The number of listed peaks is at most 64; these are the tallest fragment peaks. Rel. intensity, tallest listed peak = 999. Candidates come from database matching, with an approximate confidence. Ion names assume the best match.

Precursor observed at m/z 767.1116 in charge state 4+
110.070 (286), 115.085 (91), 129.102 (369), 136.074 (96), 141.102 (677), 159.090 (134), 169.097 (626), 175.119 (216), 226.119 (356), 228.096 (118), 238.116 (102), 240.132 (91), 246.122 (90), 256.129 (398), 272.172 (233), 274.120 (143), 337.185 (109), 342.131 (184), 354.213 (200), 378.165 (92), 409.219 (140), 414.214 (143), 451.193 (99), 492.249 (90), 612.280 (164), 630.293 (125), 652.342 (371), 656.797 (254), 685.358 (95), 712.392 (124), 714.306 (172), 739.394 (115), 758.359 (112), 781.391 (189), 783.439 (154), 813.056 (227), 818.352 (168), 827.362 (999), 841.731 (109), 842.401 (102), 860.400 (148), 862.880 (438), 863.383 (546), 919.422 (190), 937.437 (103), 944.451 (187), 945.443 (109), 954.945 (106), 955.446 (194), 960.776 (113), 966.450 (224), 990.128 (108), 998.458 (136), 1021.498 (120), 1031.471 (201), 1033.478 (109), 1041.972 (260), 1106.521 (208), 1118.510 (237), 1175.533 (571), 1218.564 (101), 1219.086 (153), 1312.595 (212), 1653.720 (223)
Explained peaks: 175.119 = y1+ +R | 409.219 = y3+ +SF | 652.342 = y6+ +GSV | 781.391 = y7+ +E | 944.451 = y8+ +Y | 1031.471 = y9+ +S | 1118.510 = y10+ +S | 1175.533 = y11+ +G | 1312.595 = y12+ +H | 656.797 = y12++ | 714.306 = y13++ +D | 1653.720 = y15+ +PE | 827.362 = y15++ | 862.880 = y16++ +A | 919.422 = y17++ +L | 954.945 = y18++ +A | 998.458 = y19++ +S | 1041.972 = y20++ +S | 1218.564 = y23++ +PQK | 841.731 = y24+++ +S | 937.437 = y26+++ +WT | 966.450 = y27+++ +S | 990.128 = y28+++ +A | 169.097 = b2+ +PA | 256.129 = b3+ +S | 630.293 = b6+ +WTS | 492.249 = b9++ +PQK | 818.352 = y15-H2O++ | 238.116 = b3-H2O+ | 612.280 = b6-H2O+ | 141.102 = a2+ | 226.119 = internal PQ | 246.122 = internal SW-CO | 274.120 = internal SW | 342.131 = internal PED | 354.213 = internal PQK | 110.070 = imm H | 136.074 = imm Y | 159.090 = imm W | 863.383 = y16++ isotope | 955.446 = y18++ isotope
Peptide call: PASWTSPQKSSALAPEDHGSSYEGSVSFR 0.99
Elemental formula: C133H197N37O47
Monoisotopic mass: 3064.4163 Da
Precursor mass error: +0.3 ppm
Neutral mass: 3064.417 Da
Order taken from the database: W4-T5, P7-K9, P15-E16, G24-V26, S27-F28

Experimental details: Conditions of this sample: run type: standard. Fragmentation type: HCD. These are synthetic peptides, not a digest.